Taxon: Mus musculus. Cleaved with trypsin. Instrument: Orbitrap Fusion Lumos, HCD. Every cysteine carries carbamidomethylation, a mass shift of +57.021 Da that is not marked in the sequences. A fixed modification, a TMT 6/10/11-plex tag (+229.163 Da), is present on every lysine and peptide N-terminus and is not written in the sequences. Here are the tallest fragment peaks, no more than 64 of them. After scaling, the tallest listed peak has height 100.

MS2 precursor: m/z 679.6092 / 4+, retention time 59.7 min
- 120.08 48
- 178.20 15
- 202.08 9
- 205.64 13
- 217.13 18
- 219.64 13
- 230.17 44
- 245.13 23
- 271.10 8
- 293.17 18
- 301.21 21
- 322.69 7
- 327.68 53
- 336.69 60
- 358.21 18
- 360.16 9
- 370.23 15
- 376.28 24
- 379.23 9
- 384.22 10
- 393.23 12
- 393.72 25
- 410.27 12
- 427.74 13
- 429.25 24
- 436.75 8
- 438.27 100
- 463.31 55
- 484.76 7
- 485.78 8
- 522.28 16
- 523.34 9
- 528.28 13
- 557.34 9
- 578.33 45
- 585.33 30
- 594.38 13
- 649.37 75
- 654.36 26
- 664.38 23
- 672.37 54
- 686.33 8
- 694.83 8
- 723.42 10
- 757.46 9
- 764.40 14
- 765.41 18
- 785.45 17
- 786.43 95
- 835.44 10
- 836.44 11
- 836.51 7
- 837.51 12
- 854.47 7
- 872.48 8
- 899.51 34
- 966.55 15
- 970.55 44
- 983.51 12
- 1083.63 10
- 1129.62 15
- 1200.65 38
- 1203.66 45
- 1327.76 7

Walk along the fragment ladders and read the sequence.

Precursor: m/z 679.6092; charge: 4+; neutral mass: 2714.408 Da.

The y ladder begins at 19.018 (water plus a proton) and is read from the C-terminus:
y1 376.28: +357.26 = K(+229.16)
y2 463.31: +87.03 = S
y3 578.33: +115.02 = D
y4 649.37: +71.04 = A
y5 786.43: +137.06 = H
y6 899.51: +113.08 = L/I
y7 970.55: +71.04 = A
y8 1083.63: +113.08 = L/I
y10 1327.76: +244.13 = possibly F + P, or L/I + M
Mass difference, last y ion to MH+: 1387.65 = a gap, left open

For the b series, read from the N-terminus and start from a proton (1.007):
b1 301.21: +300.20 = A with the terminal +229.16
b2 438.27: +137.06 = H
b3 585.33: +147.06 = F
b4 672.37: +87.04 = S
b5 785.45: +113.08 = L/I
b6 872.48: +87.03 = S

b 872.48 plus y 1327.76 differs from the neutral mass plus two protons by 516.18 = a gap, left open

Combined: AHFSLS<gap 516.18><gap 244.13>LALHADSK. These steps give only the mass of each gap. Any L could be I.

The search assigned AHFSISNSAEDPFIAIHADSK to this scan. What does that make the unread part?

516.18: NSAED, 516.182 by calculation
244.13: PF, 244.121 by calculation
Its calculated mass is 2714.407 Da, and the precursor gives 2714.408.

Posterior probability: 99%
Assigned peaks: imm F 120.08, int(SN) 202.08, int(PF-CO) 217.13, b2^2+ 219.64, whole tag 230.17, int(PF) 245.13, b3^2+ 293.17, b1 301.21, b4-H2O^2+ 327.68, b4^2+ 336.69, int(PFI) 358.21, int(DPF) 360.16, y1 376.28, b5-H2O^2+ 384.22, b5^2+ 393.23, y5^2+ 393.72, a2 410.27, b6-H2O^2+ 427.74, int(PFIA) 429.25, b6^2+ 436.75, b2 438.27, y2 463.31, b7-H2O^2+ 484.76, y7^2+ 485.78, b8-H2O^2+ 528.28, a3 557.34, y3 578.33, b3 585.33, y4 649.37, b4-H2O 654.36, y10^2+ 664.38, b4 672.37, b11-NH3^2+ 686.33, b11^2+ 694.83, a5 757.46, b5 785.45, y5 786.43, b6-H2O 854.47, b6 872.48, y6 899.51, y7 970.55, y8 1083.63, y10 1327.76